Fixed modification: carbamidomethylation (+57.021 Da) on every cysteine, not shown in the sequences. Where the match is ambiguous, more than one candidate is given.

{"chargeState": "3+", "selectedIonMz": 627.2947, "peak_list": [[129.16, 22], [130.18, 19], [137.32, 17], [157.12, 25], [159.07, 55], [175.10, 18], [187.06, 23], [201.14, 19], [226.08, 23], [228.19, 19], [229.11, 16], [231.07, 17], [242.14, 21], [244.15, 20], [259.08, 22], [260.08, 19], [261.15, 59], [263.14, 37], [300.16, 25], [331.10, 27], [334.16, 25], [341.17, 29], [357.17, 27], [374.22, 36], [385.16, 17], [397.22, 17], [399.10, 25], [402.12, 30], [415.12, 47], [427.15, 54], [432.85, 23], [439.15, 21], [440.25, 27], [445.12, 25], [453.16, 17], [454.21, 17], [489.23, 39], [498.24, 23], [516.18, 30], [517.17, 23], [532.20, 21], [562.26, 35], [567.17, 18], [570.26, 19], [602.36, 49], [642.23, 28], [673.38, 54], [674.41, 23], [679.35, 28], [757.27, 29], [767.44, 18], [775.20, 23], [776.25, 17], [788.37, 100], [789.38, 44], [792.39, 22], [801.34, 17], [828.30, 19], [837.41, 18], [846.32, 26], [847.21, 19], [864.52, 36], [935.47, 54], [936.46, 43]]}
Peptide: EEWAGSDAVFDALDINK
Conf.: 99%
Chemical formula: C83H122N20O30; Calculated mass: 1878.8636 Da; Precursor error: -0.7 ppm; Matched intensity: 47%; Protein: Transaldolase (tal, Q119R0); Organism: Trichodesmium erythraeum
Peak annotations: 261.15: y2 | 374.22: y3 | 489.23: y4 | 602.36: y5 | 673.38: y6 | 788.37: y7 | 935.47: y8 | 259.08: b2 | 445.12: b3 | 516.18: b4 | 775.20: b7 | 846.32: b8 | 244.15: y2-NH3 | 357.17: y3-NH3 | 427.15: b3-H2O | 642.23: b6-H2O | 757.27: b7-H2O | 828.30: b8-H2O | 801.34: b15-H2O 2+ | 231.07: a2 | 159.07: immonium W | 674.41: y6 isotope | 789.38: y7 isotope

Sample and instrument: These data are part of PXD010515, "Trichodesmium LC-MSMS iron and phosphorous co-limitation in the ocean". Sample from Trichodesmium erythraeum IMS101. Recorded for this sample: strain: IMS101. enzyme=trypsin. Which instrument? Orbitrap Fusion. MS2 resolution: low (0.5 m/z tolerance).